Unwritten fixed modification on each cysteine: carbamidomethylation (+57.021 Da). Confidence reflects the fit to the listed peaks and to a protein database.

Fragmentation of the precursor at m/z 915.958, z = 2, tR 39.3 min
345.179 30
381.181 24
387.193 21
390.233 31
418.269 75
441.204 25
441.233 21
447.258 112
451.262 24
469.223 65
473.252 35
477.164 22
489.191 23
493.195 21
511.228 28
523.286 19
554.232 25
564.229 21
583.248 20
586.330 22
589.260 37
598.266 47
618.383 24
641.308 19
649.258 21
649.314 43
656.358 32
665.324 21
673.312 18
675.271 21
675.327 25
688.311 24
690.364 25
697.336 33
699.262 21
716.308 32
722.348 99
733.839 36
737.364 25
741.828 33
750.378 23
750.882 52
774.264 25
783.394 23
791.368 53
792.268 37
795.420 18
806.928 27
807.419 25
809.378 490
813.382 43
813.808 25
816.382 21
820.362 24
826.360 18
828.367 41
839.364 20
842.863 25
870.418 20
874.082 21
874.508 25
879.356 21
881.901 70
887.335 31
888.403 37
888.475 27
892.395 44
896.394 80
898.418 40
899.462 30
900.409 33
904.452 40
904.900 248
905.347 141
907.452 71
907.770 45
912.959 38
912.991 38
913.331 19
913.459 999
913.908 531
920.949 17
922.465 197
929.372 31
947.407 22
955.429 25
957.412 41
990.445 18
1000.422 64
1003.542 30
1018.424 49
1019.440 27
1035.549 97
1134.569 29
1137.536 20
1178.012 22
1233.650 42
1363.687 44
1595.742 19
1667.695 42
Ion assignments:
m/z 418.269: y(4)
m/z 469.223: b(4)
m/z 598.266: b(5)
m/z 618.383: y(6)
m/z 697.336: b(6)
m/z 741.828: b(13)-H2O^2
m/z 750.378: y(13)^2
m/z 806.928: y(14)^2
m/z 828.367: b(7)
m/z 874.508: y(8)
m/z 907.452: p-NH3^2
m/z 957.412: b(8)
m/z 1003.542: y(9)
m/z 1134.569: y(10)
m/z 1233.650: y(11)
m/z 1595.742: b(14)-H2O
Possible peptides:
- SMLHEVMEQQTVSIAK (confidence 0.90)
Modifications: none
Calculated monoisotopic mass: 1829.9016 Da
Bond coverage: 9 of 15
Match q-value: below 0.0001
Neutral mass: 1829.901 Da
Order taken from the database: S1-M2, T11-V12, S13-K16

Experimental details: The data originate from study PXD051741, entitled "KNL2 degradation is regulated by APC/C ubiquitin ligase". Organism: Arabidopsis thaliana. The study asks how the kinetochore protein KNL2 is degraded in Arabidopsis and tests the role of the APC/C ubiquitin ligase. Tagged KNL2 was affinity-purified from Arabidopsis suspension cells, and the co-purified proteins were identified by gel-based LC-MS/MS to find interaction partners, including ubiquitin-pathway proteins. Recorded for this sample: extract: IgG bead affinity purification, in-gel tryptic digest. Digestion enzyme: trypsin. Instrument used: maXis.